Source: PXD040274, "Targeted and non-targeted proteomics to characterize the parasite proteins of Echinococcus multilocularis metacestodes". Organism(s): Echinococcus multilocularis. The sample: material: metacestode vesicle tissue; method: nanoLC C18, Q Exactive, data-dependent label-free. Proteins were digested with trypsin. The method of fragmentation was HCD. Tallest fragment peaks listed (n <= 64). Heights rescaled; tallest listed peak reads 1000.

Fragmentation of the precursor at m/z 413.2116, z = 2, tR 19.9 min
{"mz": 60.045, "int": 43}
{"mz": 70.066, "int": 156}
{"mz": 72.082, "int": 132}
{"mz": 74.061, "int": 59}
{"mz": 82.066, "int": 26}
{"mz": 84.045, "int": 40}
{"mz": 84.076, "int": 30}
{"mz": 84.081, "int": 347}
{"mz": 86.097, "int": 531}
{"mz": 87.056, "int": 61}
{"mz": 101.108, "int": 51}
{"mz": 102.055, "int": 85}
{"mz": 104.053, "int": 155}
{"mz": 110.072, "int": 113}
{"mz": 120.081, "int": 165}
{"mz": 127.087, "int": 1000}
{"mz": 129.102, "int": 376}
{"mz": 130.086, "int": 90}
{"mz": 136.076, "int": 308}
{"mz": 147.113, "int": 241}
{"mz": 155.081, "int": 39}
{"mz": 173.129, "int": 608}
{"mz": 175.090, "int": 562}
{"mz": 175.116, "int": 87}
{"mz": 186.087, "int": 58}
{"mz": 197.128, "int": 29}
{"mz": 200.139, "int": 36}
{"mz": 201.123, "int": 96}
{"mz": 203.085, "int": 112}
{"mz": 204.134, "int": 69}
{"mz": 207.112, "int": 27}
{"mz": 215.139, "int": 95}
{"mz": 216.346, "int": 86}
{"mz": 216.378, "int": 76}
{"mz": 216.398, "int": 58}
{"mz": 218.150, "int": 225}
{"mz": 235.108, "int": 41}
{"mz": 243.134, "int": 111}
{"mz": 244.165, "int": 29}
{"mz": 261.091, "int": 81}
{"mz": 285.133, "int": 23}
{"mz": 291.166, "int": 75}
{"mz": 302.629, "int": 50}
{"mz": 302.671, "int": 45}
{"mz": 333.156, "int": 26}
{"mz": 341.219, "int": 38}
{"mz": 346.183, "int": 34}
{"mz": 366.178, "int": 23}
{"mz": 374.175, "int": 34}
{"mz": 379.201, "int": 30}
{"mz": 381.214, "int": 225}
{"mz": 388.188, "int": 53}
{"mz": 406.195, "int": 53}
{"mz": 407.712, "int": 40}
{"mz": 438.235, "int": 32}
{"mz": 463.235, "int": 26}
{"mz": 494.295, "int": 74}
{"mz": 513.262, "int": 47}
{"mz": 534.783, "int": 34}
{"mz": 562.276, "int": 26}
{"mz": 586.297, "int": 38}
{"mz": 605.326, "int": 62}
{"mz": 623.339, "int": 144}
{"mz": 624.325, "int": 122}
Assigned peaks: y1 +K (147.113), y2 +A (218.150), y3 +Y (381.214), y4 +I (494.295), y5 +E (623.339), b2 +AM (203.085), y1-H2O (129.102), y1-NH3 (130.086), y2-H2O (200.139), y2-NH3 (201.123), y5-H2O (605.326), a2 (175.090), internal MEI (374.175), internal EIY-H2O (388.188), internal EIY (406.195), imm E-H2O (84.045), imm K-NH3 (84.081), imm L/I (86.097), imm K (101.108), imm E (102.055), imm M (104.053), imm Y (136.076)
Interpretation: AMEIYAK
Chance of being right: 99%
Alternative assignments: -
PTMs: none | Calculated mass: 824.4102 Da | Error: -1.9 ppm | Backbone bonds with an ion: 5 of 6 | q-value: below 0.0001 | Protein: Spectrin alpha actinin (EmuJ_000151600, A0A087VZH0) | Taxon: Echinococcus multilocularis | Measured neutral mass: 824.409 Da | Order not shown by the fragments: A1-M2